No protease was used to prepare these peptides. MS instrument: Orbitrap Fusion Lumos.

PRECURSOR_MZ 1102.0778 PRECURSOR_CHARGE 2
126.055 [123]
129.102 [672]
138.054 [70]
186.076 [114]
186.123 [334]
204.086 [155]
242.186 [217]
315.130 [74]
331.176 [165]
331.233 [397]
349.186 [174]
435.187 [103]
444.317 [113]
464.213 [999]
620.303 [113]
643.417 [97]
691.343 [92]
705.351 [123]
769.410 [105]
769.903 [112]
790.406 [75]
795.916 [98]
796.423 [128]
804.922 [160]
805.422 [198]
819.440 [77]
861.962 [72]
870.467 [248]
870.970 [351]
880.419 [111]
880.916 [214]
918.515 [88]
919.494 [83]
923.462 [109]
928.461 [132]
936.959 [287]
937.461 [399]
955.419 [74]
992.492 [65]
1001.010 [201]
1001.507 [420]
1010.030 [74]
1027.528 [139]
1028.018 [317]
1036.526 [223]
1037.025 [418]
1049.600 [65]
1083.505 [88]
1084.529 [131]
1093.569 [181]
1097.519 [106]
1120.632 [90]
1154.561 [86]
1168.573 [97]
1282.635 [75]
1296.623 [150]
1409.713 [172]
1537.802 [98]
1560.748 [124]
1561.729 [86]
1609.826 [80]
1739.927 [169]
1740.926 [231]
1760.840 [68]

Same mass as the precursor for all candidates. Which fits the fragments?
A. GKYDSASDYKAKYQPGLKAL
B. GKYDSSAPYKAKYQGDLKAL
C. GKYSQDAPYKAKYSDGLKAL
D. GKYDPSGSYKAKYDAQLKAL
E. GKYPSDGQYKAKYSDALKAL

Select D (GKYDPSGSYKAKYDAQLKAL). Matched fragment ions of the b and y series: 11 for A, 13 for B, 8 for C, 19 for D and 8 for E.

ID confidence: near certain
Assignments: y3 (331.233); y4 (444.317); y6 (643.417); y9 (1049.600); y10 (1120.632); y16 (1739.927); y16++ (870.467); b2 (186.123); b3 (349.186); b4 (464.213); b9 (955.419); b10 (1083.505); b11 (1154.561); b12 (1282.635); b14 (1560.748); b16++ (880.419); b17++ (936.959); b18++ (1001.010); b19++ (1036.526); y14-NH3++ (769.903); y16-NH3++ (861.962); b3-H2O (331.176); b18-NH3++ (992.492); b19-H2O++ (1027.528); b19-NH3++ (1028.018); parent-NH3++ (1093.569); int LK (242.186); int DAQ (315.130); int PSGSYK (620.303); y16++ isotope (870.970); b16++ isotope (880.916); b17++ isotope (937.461); b18++ isotope (1001.507); b19++ isotope (1037.025); y16 isotope (1740.926)